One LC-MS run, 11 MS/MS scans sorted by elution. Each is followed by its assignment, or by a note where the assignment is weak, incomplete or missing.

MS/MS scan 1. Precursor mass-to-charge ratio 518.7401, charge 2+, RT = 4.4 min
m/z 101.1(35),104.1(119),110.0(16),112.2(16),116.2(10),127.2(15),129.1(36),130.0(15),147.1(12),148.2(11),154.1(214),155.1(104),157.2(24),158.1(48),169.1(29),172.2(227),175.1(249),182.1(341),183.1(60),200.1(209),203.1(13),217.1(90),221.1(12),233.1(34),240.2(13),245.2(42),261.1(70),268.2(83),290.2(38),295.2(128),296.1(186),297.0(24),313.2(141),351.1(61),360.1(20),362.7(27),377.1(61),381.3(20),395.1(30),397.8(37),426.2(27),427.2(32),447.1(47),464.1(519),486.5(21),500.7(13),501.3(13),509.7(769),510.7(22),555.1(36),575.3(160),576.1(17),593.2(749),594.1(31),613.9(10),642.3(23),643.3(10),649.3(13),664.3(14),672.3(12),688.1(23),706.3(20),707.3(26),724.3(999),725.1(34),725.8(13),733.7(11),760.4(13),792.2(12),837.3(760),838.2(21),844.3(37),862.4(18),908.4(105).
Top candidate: QAIMESSDR (0.99)
Modified residues: none | Calculated mass: 1035.4655 Da | Mass error: +0.1 ppm | Observed mass: 1035.466 Da
Peak assignments:
y1	175.1
y2	290.2
y3	377.1
y4	464.1
y5	593.2
y6	724.3
y6(2+)	362.7
y7	837.3
y8	908.4
b2	200.1
b3	313.2
y1-H2O	157.2
y1-NH3	158.1
y4-NH3	447.1
y5-H2O	575.3
y6-NH3	707.3
b2-H2O	182.1
b3-H2O	295.2
b3-NH3	296.1
b4-H2O	426.2
b4-NH3	427.2
b6-H2O	642.3
b8-H2O	844.3
a1	101.1
a2	172.2
precursor-H2O(2+)	509.7
M immonium	104.1
y5-H2O 13C	576.1
y5 13C	594.1
y7 13C	838.2

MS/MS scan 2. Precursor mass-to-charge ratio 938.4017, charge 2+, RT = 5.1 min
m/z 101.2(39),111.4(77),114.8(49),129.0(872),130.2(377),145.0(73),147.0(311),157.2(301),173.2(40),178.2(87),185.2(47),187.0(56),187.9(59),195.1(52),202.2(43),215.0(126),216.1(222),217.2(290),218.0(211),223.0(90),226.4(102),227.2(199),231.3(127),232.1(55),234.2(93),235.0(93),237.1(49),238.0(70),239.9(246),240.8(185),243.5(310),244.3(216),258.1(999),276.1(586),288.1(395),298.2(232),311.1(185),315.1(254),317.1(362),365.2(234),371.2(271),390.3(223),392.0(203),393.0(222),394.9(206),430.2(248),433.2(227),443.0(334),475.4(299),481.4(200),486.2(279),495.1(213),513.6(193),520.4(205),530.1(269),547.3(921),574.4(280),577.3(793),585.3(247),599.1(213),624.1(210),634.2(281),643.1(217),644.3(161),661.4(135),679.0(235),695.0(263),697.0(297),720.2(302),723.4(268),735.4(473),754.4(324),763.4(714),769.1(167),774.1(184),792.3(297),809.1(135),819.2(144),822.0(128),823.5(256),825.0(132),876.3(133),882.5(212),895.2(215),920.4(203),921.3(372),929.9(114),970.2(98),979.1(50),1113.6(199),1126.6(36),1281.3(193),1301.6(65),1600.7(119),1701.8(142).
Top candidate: RFQDSEFSSSQGEDEK (0.99)
Modified residues: none | Calculated mass: 1874.7919 Da | Mass error: -1.6 ppm | Observed mass: 1874.789 Da
Peak assignments:
y1	147.0
y4	520.4
y5	577.3
y7	792.3
y10	1113.6
b4	547.3
b5	634.2
b6	763.4
b12(2+)	679.0
b14	1600.7
y2-H2O	258.1
b4-NH3	530.1
a1	129.0
a7	882.5
y2 or a2	276.1

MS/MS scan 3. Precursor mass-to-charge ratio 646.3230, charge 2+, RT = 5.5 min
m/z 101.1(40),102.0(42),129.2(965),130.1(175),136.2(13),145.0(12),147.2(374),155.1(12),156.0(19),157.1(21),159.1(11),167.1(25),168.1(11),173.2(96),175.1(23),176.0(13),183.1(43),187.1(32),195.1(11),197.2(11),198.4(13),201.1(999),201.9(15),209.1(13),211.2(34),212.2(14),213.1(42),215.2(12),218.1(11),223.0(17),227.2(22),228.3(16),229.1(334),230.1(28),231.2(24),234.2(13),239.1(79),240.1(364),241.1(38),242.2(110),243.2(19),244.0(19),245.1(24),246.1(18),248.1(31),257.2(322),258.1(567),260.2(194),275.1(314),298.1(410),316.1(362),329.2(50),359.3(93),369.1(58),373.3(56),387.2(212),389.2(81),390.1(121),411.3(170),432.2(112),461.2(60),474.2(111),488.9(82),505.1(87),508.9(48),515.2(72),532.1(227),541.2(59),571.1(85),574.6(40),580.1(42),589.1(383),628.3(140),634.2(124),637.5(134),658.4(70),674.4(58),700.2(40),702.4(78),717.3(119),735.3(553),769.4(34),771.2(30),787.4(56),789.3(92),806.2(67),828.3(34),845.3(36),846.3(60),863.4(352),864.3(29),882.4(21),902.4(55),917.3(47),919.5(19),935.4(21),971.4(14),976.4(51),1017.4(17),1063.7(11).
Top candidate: DLSLKTEDDQK (0.99)
Modified residues: none | Calculated mass: 1290.6303 Da | Mass error: +0.9 ppm | Observed mass: 1290.631 Da
Peak assignments:
y1	147.2
y2	275.1
y3	390.1
y4	505.1
y5	634.2
y6	735.3
y7	863.4
y7(2+)	432.2
y8	976.4
y8(2+)	488.9
y9(2+)	532.1
y10(2+)	589.1
b2	229.1
b3	316.1
b6	658.4
b7	787.4
b8	902.4
b9	1017.4
y1-H2O	129.2
y2-H2O	257.2
y2-NH3	258.1
y6-H2O	717.3
y6-H2O(2+)	359.3
y7-H2O	845.3
y7-NH3	846.3
b2-H2O	211.2
b3-H2O	298.1
b4-H2O	411.3
b7-H2O	769.4
a2	201.1
precursor-H2O(2+)	637.5
y7 13C	864.3

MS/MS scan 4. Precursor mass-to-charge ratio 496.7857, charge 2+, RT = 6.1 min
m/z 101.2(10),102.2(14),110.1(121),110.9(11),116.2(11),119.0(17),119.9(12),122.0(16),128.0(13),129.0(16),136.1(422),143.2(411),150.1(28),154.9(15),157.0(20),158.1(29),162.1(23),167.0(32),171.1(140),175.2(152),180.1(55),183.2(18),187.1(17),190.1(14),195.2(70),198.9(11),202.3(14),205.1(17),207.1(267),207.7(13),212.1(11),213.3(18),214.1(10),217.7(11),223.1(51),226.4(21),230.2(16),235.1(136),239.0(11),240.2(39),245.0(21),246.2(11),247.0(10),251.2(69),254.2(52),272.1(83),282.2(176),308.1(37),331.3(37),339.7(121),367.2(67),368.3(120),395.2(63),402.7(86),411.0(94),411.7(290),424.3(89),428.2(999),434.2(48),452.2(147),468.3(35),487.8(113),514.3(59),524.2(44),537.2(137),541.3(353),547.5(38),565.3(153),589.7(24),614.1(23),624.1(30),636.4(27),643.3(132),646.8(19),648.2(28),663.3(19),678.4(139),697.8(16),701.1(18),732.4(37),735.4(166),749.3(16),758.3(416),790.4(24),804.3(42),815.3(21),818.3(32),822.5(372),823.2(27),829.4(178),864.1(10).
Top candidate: GLSGHLPGVR (0.99)
Modified residues: none | Calculated mass: 991.5563 Da | Mass error: +0.5 ppm | Observed mass: 991.557 Da
Peak assignments:
y1	175.2
y3	331.3
y4	428.2
y5	541.3
y6	678.4
y6(2+)	339.7
y7	735.4
y7(2+)	368.3
y8	822.5
y8(2+)	411.7
y9(2+)	468.3
b2	171.1
b5	452.2
b6	565.3
b9	818.3
y1-H2O	157.0
y1-NH3	158.1
y5-NH3	524.2
y8-H2O(2+)	402.7
b3-H2O	240.2
b5-H2O	434.2
a2	143.2
a5	424.3
precursor-H2O(2+)	487.8
H immonium	110.1

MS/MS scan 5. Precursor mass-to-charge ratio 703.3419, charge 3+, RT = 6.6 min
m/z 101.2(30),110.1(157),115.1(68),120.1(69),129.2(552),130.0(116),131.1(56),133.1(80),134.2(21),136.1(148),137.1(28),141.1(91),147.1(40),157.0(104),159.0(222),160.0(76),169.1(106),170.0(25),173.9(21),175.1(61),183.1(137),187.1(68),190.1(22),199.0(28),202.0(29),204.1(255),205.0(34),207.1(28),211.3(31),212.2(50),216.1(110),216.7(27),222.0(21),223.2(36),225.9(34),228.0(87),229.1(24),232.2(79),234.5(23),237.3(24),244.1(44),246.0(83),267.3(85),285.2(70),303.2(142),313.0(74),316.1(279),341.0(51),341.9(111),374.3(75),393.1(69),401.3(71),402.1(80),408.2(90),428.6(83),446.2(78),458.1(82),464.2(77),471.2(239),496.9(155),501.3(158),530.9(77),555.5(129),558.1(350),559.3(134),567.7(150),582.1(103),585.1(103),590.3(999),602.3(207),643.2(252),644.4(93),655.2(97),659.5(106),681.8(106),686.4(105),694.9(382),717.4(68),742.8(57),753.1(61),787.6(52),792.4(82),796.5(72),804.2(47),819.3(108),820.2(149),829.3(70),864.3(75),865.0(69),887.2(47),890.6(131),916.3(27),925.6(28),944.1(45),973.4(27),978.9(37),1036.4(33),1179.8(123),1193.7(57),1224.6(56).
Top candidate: KSSSGPVWSGASSAC(cam)TSPAVGK (0.99)
Modified residues: carbamidomethylation on C15 | Calculated mass: 2107.0004 Da | Mass error: +1.6 ppm | Observed mass: 2107.004 Da
Peak assignments:
y1	147.1
y2	204.1
y4	374.3
y5	471.2
y6	558.1
y9	890.6
b2	216.1
b7	643.2
b9	916.3
b10	973.4
y1-H2O	129.2
a1	101.2
y3 or b3	303.2
b17(2+) or y8	819.3
W immonium	159.0

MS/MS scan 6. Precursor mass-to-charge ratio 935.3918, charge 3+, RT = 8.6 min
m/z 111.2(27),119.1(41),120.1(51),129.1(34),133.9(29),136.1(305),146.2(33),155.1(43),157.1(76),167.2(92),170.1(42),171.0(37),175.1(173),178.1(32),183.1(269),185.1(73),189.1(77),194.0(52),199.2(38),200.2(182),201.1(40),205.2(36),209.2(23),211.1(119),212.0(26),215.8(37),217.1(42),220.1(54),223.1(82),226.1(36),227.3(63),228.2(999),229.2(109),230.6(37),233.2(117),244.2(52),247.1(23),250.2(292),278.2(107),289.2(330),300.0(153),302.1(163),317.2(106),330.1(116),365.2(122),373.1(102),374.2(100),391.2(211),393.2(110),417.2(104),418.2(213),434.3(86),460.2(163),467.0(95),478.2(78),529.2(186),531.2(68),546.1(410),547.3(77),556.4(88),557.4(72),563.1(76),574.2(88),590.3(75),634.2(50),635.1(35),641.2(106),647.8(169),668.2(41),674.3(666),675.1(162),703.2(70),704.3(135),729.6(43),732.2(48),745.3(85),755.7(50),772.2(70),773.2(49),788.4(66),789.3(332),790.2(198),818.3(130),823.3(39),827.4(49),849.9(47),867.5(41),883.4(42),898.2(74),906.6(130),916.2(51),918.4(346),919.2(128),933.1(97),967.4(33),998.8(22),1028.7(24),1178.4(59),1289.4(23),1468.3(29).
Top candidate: INYSSEPSDC(cam)NEDDLFEDKQENR (0.99)
Modified residues: carbamidomethylation on C10 | Calculated mass: 2803.1515 Da | Mass error: +0.7 ppm | Observed mass: 2803.154 Da
Peak assignments:
y1	175.1
y2	289.2
y3	418.2
y4	546.1
y5	674.3
y6	789.3
y7	918.4
y14(2+)	906.6
b2	228.2
b3	391.2
b4	478.2
y1-H2O	157.1
y4-NH3	529.2
b2-NH3	211.1
b3-H2O	373.1
b4-H2O	460.2
a2	200.2
F immonium	120.1
Y immonium	136.1
y5 13C	675.1
y6 13C	790.2
y7 13C	919.2

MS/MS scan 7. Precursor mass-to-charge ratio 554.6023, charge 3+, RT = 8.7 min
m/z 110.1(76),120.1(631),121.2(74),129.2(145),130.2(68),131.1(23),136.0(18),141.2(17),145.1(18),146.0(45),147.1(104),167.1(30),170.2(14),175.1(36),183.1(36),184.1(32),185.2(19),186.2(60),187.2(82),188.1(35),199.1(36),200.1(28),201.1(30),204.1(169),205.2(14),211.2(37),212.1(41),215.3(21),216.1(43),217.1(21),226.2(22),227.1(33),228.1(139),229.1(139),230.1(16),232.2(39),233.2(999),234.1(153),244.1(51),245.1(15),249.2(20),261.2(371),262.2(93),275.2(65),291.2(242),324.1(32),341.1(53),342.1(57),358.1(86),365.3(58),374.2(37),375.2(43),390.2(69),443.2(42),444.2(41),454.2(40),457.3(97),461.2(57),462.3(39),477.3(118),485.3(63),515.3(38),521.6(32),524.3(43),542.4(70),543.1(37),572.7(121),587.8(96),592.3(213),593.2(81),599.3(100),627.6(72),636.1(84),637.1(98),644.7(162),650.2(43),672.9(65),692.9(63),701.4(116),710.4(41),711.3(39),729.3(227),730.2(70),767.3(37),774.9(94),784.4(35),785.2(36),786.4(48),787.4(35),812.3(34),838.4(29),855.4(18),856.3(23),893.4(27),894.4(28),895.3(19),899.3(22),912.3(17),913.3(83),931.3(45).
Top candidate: EEDLEDGSKGGGDILK (0.45); alternatively QNPPGPAPPGGGSSDAAGK (0.10)
Observed mass: 1660.785 Da
Peak assignments, assuming the first:
y1	147.1
y3(2+)	187.2
y13(2+)	644.7
b3	374.2
b12(2+)	587.8
y1-H2O	129.2
y10-H2O(2+)	457.3

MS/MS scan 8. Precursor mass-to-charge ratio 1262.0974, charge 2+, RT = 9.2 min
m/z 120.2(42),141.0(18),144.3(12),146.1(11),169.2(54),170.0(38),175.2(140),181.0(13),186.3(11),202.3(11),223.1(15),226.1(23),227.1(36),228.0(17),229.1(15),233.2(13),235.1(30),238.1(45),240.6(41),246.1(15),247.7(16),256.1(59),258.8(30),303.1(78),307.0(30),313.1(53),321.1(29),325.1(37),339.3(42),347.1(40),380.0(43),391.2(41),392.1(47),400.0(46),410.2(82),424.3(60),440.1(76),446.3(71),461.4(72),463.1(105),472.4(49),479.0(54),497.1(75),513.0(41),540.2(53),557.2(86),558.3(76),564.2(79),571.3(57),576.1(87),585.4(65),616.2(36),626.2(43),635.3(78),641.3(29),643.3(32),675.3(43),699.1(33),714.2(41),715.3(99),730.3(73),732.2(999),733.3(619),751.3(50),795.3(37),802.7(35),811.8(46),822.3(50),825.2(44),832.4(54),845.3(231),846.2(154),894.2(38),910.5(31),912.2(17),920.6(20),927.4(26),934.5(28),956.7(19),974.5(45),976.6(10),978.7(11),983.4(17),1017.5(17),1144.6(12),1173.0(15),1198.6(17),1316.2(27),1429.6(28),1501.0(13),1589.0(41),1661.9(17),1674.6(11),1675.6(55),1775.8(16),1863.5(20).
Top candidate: FSNGPASSTSSALTNQQLPATC(cam)GAR (0.99)
Modified residues: carbamidomethylation on C22 | Calculated mass: 2522.1820 Da | Mass error: -0.7 ppm | Observed mass: 2522.180 Da
Peak assignments:
y1	175.2
y2	246.1
y3	303.1
y4	463.1
y5	564.2
y6	635.3
y7	732.2
y8	845.3
y13	1429.6
b2	235.1
b6-NH3	557.2
b7-H2O	643.3
b8-H2O	730.3
b9-NH3	832.4
a3	321.1
y7-NH3 or y13(2+)	715.3
y7 13C	733.3
y8 13C	846.2

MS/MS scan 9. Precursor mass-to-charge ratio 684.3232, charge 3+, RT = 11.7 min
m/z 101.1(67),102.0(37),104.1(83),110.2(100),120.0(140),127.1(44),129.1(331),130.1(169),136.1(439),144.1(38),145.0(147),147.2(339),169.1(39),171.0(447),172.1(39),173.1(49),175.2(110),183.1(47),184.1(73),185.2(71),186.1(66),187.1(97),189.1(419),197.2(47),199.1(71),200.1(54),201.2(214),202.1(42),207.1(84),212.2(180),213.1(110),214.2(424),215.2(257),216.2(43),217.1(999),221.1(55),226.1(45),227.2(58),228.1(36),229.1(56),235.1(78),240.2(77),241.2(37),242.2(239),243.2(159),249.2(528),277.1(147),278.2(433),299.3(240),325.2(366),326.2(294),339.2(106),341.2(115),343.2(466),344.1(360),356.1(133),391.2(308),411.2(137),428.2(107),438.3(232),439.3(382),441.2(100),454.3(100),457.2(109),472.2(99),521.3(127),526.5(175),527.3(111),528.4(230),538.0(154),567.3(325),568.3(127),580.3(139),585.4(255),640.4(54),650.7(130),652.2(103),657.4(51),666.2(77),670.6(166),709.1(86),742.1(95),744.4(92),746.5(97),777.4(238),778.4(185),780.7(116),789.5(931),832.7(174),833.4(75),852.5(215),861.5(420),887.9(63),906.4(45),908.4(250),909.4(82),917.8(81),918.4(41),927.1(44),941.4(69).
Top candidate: TDLGSPNSFSHMSEGILMK (0.99)
Modified residues: none | Calculated mass: 2049.9500 Da | Mass error: -1.1 ppm | Observed mass: 2049.948 Da
Peak assignments:
y1	147.2
y2	278.2
y3	391.2
y7	777.4
y8	908.4
y11(2+)	640.4
y14(2+)	789.5
y16(2+)	861.5
b2	217.1
y1-H2O	129.1
b2-H2O	199.1
a2	189.1
a8	744.4
M immonium	104.1
H immonium	110.2
F immonium	120.0
y8 13C	909.4

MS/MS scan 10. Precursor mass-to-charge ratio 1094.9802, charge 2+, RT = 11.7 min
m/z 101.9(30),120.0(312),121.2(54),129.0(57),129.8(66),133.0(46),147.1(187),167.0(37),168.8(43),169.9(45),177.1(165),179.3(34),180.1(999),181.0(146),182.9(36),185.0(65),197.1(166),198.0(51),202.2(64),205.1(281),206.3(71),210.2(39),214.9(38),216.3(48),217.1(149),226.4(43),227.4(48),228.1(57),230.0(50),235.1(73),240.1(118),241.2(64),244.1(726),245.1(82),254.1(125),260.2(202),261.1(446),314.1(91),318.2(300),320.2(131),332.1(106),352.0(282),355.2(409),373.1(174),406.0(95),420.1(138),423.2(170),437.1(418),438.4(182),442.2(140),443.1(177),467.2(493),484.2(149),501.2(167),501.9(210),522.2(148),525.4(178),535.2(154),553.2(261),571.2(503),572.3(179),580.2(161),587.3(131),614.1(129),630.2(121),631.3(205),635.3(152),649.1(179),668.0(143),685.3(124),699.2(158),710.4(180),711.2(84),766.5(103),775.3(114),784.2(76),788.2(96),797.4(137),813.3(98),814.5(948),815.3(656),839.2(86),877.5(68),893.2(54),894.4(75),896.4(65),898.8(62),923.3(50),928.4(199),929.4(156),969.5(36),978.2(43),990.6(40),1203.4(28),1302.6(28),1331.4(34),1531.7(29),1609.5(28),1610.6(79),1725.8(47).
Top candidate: IM(ox)GFDFC(cam)VSSTNPSEQEPK (0.99)
Modified residues: oxidation on M2 and carbamidomethylation on C7 | Calculated mass: 2187.9453 Da | Mass error: +0.3 ppm | Observed mass: 2187.946 Da
Peak assignments:
y1	147.1
y2	244.1
y3	373.1
y4	501.2
y7	814.5
y8	928.4
y12	1302.6
b2	261.1
b3	318.2
b5	580.2
y3-H2O	355.2
y4-NH3	484.2
y7-NH3	797.4
a14	1531.7
a6 or y6-H2O	699.2
F immonium	120.0

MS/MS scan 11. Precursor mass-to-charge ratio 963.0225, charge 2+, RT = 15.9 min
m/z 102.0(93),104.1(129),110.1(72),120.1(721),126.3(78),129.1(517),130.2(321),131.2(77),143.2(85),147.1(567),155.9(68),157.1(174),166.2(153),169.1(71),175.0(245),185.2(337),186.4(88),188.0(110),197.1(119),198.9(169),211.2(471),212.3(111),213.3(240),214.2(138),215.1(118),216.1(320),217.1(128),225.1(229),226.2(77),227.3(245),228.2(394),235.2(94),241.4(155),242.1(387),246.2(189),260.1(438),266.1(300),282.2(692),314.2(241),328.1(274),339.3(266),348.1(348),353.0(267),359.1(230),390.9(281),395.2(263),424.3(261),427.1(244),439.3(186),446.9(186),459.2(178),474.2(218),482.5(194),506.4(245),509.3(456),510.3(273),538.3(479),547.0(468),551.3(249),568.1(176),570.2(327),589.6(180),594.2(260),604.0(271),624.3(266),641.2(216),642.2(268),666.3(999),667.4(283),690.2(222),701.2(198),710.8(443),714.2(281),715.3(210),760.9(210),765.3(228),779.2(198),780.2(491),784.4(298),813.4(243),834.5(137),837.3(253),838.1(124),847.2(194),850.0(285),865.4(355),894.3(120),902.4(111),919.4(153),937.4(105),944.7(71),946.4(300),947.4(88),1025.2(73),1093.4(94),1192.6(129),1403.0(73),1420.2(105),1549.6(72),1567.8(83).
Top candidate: ARPPEDLPSEIVDFVLK (0.99)
Modified residues: none | Calculated mass: 1924.0306 Da | Mass error: -0.1 ppm | Observed mass: 1924.030 Da
Peak assignments:
y1	147.1
y2	260.1
y3	359.1
y4	506.4
b2	228.2
b5	551.3
b6	666.3
b7	779.2
b10(2+)	547.0
y1-H2O	129.1
y2-H2O	242.1
y8-H2O	944.7
b2-NH3	211.2
b9-NH3	946.4
b14-NH3	1549.6
F immonium	120.1
b6 13C	667.4
b9-NH3 13C	947.4

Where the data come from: The proteins underwent trypsin digestion. Data acquired on Orbitrap Fusion Lumos. Expect fragment mass errors of up to 0.5 m/z.